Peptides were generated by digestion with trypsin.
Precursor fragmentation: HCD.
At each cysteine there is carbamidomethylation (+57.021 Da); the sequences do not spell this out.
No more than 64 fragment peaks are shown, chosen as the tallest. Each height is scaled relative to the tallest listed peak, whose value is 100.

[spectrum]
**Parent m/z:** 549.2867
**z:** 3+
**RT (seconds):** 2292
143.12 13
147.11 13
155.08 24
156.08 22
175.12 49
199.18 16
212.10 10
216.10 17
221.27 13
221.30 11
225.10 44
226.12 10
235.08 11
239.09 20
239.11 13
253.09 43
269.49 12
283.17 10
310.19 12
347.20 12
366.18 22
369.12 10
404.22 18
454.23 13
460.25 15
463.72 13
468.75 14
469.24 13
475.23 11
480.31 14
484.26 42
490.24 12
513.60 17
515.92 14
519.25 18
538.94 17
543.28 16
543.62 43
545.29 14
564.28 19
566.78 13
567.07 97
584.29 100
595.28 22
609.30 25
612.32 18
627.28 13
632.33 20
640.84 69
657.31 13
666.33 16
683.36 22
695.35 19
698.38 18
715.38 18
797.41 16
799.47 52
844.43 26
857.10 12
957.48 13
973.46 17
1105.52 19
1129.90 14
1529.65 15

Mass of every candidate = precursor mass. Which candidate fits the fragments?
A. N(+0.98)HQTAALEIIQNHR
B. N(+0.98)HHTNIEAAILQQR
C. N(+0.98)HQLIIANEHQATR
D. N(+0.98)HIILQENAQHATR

Answer: D

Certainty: 99%
Assigned peaks: y1 (175.12), a2 (225.10), b2-H2O (235.08), b2 (253.09), y3 (347.20), b3 (366.18), y8 2+ (463.72), y4 (484.26), parent-H2O 3+ (543.28), y10 2+ (584.29), y5 (612.32), y11-NH3 2+ (632.33), y11 2+ (640.84), y6-NH3 (666.33), y6 (683.36), y7 (797.41)